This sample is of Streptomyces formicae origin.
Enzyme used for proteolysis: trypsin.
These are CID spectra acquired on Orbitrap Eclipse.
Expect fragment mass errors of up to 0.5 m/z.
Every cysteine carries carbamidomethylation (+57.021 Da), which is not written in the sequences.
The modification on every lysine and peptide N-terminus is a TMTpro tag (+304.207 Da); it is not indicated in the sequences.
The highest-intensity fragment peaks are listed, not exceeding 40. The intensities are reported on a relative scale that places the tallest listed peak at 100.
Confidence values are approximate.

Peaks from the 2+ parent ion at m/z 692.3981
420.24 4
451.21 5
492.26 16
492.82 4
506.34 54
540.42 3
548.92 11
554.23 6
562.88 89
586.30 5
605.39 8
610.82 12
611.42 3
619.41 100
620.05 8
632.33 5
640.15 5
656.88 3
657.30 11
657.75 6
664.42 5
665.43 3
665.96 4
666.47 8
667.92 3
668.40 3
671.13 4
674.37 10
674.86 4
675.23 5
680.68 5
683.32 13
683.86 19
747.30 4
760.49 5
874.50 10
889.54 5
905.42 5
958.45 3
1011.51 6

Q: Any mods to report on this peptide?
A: No.

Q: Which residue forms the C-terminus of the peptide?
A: It is glutamine (Q).

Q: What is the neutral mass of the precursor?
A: 1382.782 Da, from (m/z − 1.00728) × 2.

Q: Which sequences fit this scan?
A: DVIQNHLLQ
How sure: very strong

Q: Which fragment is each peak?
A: b1 = 420.24, y4-H2O = 492.26, b6^2 = 506.34, b7^2 = 562.88, b8^2 = 619.41, b3 = 632.33, parent-H2O^2 = 683.32, b4 = 760.49, b5 = 874.50, b6 = 1011.51

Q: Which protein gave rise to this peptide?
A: Glucose-6-phosphate 1-dehydrogenase (zwf, A0ABY3WP39), residues 261 to 269.